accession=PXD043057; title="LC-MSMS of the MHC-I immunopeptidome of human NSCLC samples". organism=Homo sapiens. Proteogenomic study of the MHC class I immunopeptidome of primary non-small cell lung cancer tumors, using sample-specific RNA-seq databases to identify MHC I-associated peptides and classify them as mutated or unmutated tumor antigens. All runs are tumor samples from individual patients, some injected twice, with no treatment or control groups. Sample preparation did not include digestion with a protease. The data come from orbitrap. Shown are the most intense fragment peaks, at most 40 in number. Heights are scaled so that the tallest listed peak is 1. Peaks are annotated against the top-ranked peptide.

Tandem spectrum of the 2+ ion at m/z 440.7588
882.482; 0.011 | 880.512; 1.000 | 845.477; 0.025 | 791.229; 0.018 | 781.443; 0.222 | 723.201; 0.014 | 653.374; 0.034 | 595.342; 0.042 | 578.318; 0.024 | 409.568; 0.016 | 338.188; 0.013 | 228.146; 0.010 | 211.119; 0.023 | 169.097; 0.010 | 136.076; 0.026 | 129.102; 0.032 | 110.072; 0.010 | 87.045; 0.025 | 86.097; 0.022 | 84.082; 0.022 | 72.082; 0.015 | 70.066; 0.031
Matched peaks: 653.374 -> y7 | 228.146 -> b2 | 595.342 -> b6 | 211.119 -> b2-NH3 | 578.318 -> b6-NH3 | 338.188 -> b7-NH3^2 | 880.512 -> p | 70.066 -> imm(P) | 72.082 -> imm(V)
Peptide matches:
1. ARGPGRPAV [0.90]
Elemental formula: C37H65N15O10
Calculated monoisotopic mass: 879.5039 Da
Error: -0.9 ppm
Explained intensity: 72%
Bond coverage: 2 of 8
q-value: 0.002
Protein match: Transcriptional enhancer factor TEF-3 (TEAD4, Q15561)